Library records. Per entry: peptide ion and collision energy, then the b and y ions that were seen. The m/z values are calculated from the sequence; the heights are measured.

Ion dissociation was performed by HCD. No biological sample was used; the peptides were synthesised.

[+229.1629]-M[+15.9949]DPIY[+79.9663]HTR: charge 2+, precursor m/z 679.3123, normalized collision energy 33
175.1190 → 35.0 [y1+]
276.1666 → 9.0 [y2+]
377.2056 → 10.0 [b1+]
413.2256 → 7.0 [y3+]
433.6996 → 1.0 [y6++]
492.2325 → 64.0 [b2+]
541.7326 → 2.0 [b6++]
592.2565 → 3.0 [b7++]
656.2552 → 5.0 [y4+]
702.3694 → 3.0 [b4+]
866.3920 → 100.0 [y6+]
945.3990 → 3.0 [b5+]
981.4189 → 9.0 [y7+]
1082.4580 → 2.0 [b6+]
1183.5056 → 2.0 [b7+]

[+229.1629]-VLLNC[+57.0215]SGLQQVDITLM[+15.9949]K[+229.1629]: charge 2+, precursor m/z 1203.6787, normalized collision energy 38
329.2386 → 97.0 [b1+]
376.2757 → 60.0 [y1+]
442.3227 → 100.0 [b2+]
523.3112 → 12.0 [y2+]
555.4067 → 54.0 [b3+]
636.3952 → 6.0 [y3+]
669.4497 → 37.0 [b4+]
737.4429 → 12.0 [y4+]
829.4803 → 22.0 [b5+]
850.5269 → 10.0 [y5+]
916.5123 → 16.0 [b6+]
965.5539 → 7.0 [y6+]
973.5338 → 26.0 [b7+]
1064.6223 → 3.0 [y7+]
1086.6179 → 30.0 [b8+]
1192.6809 → 2.0 [y8+]
1214.6765 → 17.0 [b9+]
1342.7350 → 11.0 [b10+]
1441.8035 → 7.0 [b11+]
1556.8304 → 13.0 [b12+]
1669.9144 → 3.0 [b13+]

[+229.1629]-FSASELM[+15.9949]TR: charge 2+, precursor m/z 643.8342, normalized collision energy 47
175.1190 → 100.0 [y1+]
276.1666 → 26.0 [y2+]
377.2386 → 38.0 [b1+]
464.2707 → 36.0 [b2+]
535.3077 → 35.0 [b3+]
622.3398 → 46.0 [b4+]
751.3824 → 60.0 [b5+]
864.4664 → 7.0 [b6+]

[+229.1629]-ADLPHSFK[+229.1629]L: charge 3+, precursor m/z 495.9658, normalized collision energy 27
382.2186 → 94.0 [b5++]
416.2343 → 61.0 [b2+]
425.7346 → 56.0 [b6++]
430.7632 → 21.0 [y5++]
479.2896 → 18.0 [y6++]
489.3598 → 33.0 [y2+]
499.2689 → 8.0 [b7++]
529.3184 → 100.0 [b3+]
535.8316 → 35.0 [y7++]
626.3711 → 22.0 [b4+]
636.4282 → 37.0 [y3+]
723.4603 → 81.0 [y4+]
763.4300 → 3.0 [b5+]
860.5192 → 12.0 [y5+]

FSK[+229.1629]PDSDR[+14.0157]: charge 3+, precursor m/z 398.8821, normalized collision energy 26
189.1346 → 20.0 [y1+]
235.1077 → 12.0 [b2+]
302.1403 → 100.0 [y5++]
391.1936 → 30.0 [y3+]
480.7692 → 47.0 [y6++]
506.2205 → 34.0 [y4+]
524.2852 → 44.0 [y7++]
592.3656 → 29.0 [b3+]
603.2733 → 96.0 [y5+]